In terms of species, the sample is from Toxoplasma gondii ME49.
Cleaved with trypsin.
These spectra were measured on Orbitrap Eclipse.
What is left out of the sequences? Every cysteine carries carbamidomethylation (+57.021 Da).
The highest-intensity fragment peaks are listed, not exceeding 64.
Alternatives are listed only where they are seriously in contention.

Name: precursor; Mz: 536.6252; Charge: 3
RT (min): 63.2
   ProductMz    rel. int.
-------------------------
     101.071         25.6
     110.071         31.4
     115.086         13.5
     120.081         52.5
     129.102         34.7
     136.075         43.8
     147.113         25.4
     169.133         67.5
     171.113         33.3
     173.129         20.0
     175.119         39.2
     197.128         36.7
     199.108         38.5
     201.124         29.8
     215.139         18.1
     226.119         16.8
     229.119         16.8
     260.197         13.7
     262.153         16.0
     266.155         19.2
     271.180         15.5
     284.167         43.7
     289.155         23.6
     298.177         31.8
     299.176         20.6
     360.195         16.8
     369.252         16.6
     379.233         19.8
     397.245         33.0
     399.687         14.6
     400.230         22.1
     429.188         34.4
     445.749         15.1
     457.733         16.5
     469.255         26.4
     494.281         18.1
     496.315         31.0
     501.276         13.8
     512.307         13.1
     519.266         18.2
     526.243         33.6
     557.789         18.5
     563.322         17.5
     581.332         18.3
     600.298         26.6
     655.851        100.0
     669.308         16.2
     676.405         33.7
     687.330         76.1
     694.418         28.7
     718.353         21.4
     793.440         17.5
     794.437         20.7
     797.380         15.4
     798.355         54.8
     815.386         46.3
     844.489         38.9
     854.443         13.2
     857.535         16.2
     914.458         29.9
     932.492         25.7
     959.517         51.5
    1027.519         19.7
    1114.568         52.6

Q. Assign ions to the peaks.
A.
147.113  y1 +K
284.167  y2 +H
469.255  y4 +GQ
600.298  y5 +M
687.330  y6 +S
815.386  y7 +Q
914.458  y8 +V
457.733  y8^2
1114.568  y10 +SL
557.789  y10^2
655.851  y12^2 +PV
199.108  b2 +TP
298.177  b3 +V
581.332  b6 +PVS
694.418  b7 +L
129.102  y1-18
669.308  y6-18
797.380  y7-18
798.355  y7-17
399.687  y7-17^2
563.322  b6-18
676.405  b7-18
171.113  a2
169.133  int. PV-28
173.129  int. SL-28
197.128  int. PV
201.124  int. SL
397.245  int. PVSL
496.315  int. PVSLV
101.071  immonium Q
110.071  immonium H

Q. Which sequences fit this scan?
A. TPVPVSLVQSMGQHK 99%